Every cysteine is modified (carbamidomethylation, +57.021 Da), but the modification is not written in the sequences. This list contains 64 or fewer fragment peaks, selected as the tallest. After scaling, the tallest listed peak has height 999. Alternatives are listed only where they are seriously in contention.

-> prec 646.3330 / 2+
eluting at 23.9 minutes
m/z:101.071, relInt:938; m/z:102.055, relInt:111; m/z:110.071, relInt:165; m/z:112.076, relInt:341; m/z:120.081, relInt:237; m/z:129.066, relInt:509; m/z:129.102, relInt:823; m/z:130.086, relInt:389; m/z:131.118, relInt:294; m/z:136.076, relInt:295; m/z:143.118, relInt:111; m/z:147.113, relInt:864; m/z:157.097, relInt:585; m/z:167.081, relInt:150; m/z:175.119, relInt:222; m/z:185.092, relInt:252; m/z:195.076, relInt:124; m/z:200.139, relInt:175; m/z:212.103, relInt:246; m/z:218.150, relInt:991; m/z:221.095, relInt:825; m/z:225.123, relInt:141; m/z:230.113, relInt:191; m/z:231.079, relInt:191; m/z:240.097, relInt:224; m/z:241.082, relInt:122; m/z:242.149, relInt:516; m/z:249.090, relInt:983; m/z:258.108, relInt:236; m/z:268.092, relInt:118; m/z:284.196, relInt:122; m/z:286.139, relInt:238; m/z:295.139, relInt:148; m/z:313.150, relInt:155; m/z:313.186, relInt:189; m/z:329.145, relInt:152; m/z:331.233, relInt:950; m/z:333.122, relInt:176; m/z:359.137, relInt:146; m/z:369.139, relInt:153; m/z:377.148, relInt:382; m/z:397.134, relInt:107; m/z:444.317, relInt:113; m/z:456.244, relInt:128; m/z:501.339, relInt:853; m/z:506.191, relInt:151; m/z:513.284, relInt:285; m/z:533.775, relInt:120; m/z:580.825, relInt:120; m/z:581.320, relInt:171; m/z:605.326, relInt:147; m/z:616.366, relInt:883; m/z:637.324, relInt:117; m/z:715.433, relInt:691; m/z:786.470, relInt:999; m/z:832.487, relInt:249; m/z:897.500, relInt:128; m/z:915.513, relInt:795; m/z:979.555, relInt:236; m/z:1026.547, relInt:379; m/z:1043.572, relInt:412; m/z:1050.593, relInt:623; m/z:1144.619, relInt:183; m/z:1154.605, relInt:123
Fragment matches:
- 786.470: y8
- 218.150: y2
- 249.090: b2
- 331.233: y3
- 101.071: imm. Q
- 616.366: y6
- 147.113: y1
- 501.339: y5
- 221.095: a2
- 129.102: y1-H2O
- 915.513: y9
- 715.433: y7
- 1043.572: y10
- 130.086: y1-NH3
- 377.148: b3
- 1026.547: y10-NH3
- 513.284: y10-H2O 2+
- 185.092: b2-CH4SO
- 212.103: internal TQ-H2O
- 286.139: internal AVD
- 258.108: internal QE
- 240.097: internal QE-H2O
- 230.113: internal TQ
- 231.079: b2-H2O
- 1144.619: y11
- 200.139: y2-H2O
- 313.150: b3-CH4SO
- 329.145: internal QEA
- 506.191: b4
- 359.137: b3-H2O
- 897.500: y9-H2O
- 284.196: internal GIL
- 637.324: prec-H2O 2+
- 444.317: y4
- 102.055: imm. E
Likeliest peptide: M(+15.99)TQEAVDGILAK, secure, 99%
Elemental formula: C54H94N14O20S; Bonds covered: 11 of 11; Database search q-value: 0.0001

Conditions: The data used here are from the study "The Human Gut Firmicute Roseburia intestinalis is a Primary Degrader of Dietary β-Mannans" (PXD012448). The sample under study is from Roseburia intestinalis L1-82. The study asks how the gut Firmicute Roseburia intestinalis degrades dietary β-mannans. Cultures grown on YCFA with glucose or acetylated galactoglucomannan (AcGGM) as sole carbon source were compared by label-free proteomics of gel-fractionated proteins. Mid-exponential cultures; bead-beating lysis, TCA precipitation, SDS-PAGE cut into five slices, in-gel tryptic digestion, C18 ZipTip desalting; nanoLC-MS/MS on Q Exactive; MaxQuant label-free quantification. Conditions of this sample: strain: L1-82; genome: PRJNA30005; medium: YCFA with 0.5% glucose; time: mid-exponential phase. Digested with trypsin. Instrument: Q Exactive; fragmentation: HCD.